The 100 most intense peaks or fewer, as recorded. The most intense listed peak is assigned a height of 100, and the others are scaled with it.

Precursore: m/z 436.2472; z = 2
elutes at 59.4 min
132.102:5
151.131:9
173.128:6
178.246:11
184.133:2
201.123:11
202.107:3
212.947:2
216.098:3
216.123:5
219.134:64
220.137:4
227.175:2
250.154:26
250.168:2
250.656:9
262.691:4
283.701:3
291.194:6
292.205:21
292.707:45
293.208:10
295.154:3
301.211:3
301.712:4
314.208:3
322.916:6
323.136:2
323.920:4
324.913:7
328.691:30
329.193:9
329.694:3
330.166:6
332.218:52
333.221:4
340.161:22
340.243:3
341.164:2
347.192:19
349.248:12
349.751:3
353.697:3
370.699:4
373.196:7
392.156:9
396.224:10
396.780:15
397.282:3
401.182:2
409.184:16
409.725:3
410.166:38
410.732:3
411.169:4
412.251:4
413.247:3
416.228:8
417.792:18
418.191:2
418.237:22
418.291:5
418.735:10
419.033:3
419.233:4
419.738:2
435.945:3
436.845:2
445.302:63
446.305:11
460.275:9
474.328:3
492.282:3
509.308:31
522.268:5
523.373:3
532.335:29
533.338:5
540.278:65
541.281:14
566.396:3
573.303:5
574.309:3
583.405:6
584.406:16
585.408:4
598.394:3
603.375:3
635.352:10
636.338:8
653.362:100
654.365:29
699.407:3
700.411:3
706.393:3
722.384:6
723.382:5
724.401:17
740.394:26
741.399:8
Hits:
1. GPNASIISL (secure)
Modified residues: none | Chemical formula: C38H66N10O13 | Precursor error: -1.4 ppm | Backbone bonds with an ion: 6 of 8 | From protein: RNA cytidine acetyltransferase (NAT10, Q9H0A0) | Protein positions: 980-988 | Species: Homo sapiens
Assigned peaks: 132.102 y1; 201.123 y2-H2O; 219.134 y2; 220.137 y2 13C; 227.175 int(II); 314.208 y3-H2O; 323.136 b4-NH3; 332.218 y3; 333.221 y3 13C; 340.161 b4; 341.164 b4 13C; 409.184 b5-H2O; 410.166 b5-NH3; 411.169 b5-NH3 13C; 445.302 y4; 446.305 y4 13C; 522.268 b6-H2O; 532.335 y5; 533.338 y5 13C; 540.278 b6; 541.281 b6 13C; 603.375 y6; 635.352 b7-H2O; 636.338 b7-NH3; 653.362 b7; 654.365 b7 13C; 699.407 y7-H2O; 700.411 y7-H2O 13C; 722.384 b8-H2O; 723.382 b8-H2O 13C; 740.394 b8; 741.399 b8 13C

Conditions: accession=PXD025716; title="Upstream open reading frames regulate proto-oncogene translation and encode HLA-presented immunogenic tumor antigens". The analysed material came from Homo sapiens. Experimental condition: material: CD34-enriched hematopoietic progenitor cells from mobilized blood; clinical group: benign (no hematological malignancy); extract: HLA class I peptides (W6/32 immunoaffinity); method: nano-LC-MS/MS, Orbitrap Fusion Lumos, CID, positive. Enzyme field: none; sample not digested. Fragmentation was carried out by CID.